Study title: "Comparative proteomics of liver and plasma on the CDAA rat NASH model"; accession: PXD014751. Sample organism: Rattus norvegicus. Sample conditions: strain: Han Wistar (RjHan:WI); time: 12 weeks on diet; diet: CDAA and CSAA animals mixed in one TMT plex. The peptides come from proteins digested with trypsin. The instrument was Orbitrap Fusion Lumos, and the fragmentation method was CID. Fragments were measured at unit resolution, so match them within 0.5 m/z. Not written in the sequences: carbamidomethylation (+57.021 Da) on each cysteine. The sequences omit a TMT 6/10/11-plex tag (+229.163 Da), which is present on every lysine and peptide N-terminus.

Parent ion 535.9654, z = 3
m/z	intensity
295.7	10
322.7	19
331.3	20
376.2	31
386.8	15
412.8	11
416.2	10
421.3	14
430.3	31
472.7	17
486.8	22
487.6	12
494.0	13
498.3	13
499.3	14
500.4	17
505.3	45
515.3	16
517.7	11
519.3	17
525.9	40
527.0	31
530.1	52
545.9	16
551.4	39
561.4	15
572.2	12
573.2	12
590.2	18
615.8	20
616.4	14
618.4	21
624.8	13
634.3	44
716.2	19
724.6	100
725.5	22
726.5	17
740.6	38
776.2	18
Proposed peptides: {"REEQSLEEK": "99%"}
Elemental formula: C62[13C]8H118N16[15N]2O24
Intensity explained: 38%
Protein: Poly [ADP-ribose] polymerase (Parp14, F1LZ05)
Residues: 455-463
Stretches of unproven order: R1-E2
Ion assignments: 376.2: y1, 505.3: y2, 634.3: y3, 515.3: b2, 322.7: b3^2, 386.8: b4^2, 430.3: b5^2, 486.8: b6^2, 551.4: b7^2, 615.8: b8^2, 498.3: b2-NH3, 530.1: precursor-H2O^3